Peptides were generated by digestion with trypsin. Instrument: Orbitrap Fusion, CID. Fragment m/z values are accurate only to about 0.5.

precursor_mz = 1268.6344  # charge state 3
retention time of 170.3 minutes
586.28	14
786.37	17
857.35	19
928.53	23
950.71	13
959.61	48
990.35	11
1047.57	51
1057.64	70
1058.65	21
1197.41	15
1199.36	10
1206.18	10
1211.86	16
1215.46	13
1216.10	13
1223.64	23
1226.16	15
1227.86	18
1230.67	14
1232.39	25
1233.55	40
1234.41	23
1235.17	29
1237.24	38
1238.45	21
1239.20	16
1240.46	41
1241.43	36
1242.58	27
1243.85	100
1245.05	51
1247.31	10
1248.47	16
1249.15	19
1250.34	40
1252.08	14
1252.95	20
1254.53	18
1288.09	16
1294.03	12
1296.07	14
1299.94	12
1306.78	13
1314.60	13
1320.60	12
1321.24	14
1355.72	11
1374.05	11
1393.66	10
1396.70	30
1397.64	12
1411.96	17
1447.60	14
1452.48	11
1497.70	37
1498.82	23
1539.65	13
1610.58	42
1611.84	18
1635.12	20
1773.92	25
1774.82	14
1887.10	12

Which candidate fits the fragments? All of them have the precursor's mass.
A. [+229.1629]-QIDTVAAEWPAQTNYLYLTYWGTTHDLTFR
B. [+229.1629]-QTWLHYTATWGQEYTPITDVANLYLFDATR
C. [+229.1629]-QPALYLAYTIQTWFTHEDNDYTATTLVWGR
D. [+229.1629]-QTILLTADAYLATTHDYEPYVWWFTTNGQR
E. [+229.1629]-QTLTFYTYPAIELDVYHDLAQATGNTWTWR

Answer: A
The matched b and y ions number 20 for A, 8 for B, 2 for C, 0 for D and 3 for E.

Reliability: 99%
Fragment annotation: {"b(9)": 1243.85, "b(8)": 1057.64, "y(9)": 1047.57, "b(15)^2": 959.61, "y(10)": 1233.55, "y(12)": 1497.70, "y(11)": 1396.70, "y(14)": 1773.92, "b(7)": 928.53, "y(10) isotope": 1234.41, "y(12) isotope": 1498.82, "y(20)-18^2": 1223.64, "b(8) isotope": 1058.65, "b(26)^2": 1635.12, "b(5)": 786.37, "y(19)^2": 1197.41, "b(3)": 586.28, "y(14) isotope": 1774.82, "b(15)-18^2": 950.71, "y(15)": 1887.10, "y(11) isotope": 1397.64, "y(22)^2": 1374.05, "b(11)-18": 1393.66}